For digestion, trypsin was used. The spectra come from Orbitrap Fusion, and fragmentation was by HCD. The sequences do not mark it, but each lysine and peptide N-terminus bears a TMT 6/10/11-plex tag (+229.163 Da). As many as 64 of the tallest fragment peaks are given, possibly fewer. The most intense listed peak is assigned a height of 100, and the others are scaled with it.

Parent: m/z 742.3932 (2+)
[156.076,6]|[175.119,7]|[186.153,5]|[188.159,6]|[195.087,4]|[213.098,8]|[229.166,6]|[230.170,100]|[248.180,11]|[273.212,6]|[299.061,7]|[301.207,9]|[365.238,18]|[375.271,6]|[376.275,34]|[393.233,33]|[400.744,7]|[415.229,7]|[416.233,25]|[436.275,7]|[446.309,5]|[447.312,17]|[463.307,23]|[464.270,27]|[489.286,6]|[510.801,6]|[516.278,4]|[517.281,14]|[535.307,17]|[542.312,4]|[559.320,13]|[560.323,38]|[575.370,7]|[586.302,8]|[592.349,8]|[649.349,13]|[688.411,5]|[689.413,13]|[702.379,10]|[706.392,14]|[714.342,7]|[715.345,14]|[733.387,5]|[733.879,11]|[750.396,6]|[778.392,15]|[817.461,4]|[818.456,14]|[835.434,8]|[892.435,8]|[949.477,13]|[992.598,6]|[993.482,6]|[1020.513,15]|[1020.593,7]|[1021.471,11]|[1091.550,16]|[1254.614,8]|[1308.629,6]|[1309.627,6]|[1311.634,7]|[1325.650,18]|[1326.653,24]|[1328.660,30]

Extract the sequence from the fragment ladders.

A precursor at m/z 742.3932 with charge 2+ means a neutral mass of 1482.772 Da.

For the y series, read from the C-terminus and start from water plus a proton (19.018):
y1 376.275: +357.257 = K(+229.16)
y2 463.307: +87.032 = S
y3 592.349: +129.042 = E
y4 706.392: +114.043 = N
y5 835.434: +129.042 = E
y6 949.477: +114.043 = N
y7 1020.513: +71.036 = A
y8 1091.550: +71.037 = A
Gap from the last y ion to MH+: 392.23 = Y with the terminal +229.16

b ladder (N-terminus first), start = proton (1.007):
b1 393.233: +392.226 = Y with the terminal +229.16
b2 464.270: +71.037 = A
b3 535.307: +71.037 = A
b4 649.349: +114.042 = N
b5 778.392: +129.043 = E
b6 892.435: +114.043 = N
b7 1021.471: +129.036 = E
Difference between MH+ less water and the last b ion: 444.30 = a gap that could be K(+229.16) + S

Calculated mass 1482.772 Da; matched peptide YAANENESK.

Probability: 0.99
Peak assignments: intact tag (230.170), y1+ (376.275), b1+ (393.233), b2+ (464.270), y2+ (463.307), a1+ (365.238), b3+ (535.307), y8+ (1091.550), y7+ (1020.513), b5+ (778.392), y4+ (706.392), y6+ (949.477), b4+ (649.349), b7+ (1021.471), prec-NH3++ (733.879), y3+ (592.349), b6+ (892.435), y5+ (835.434), a2+ (436.275), a5+ (750.396), a7+ (993.482), prec-H2O++ (733.387)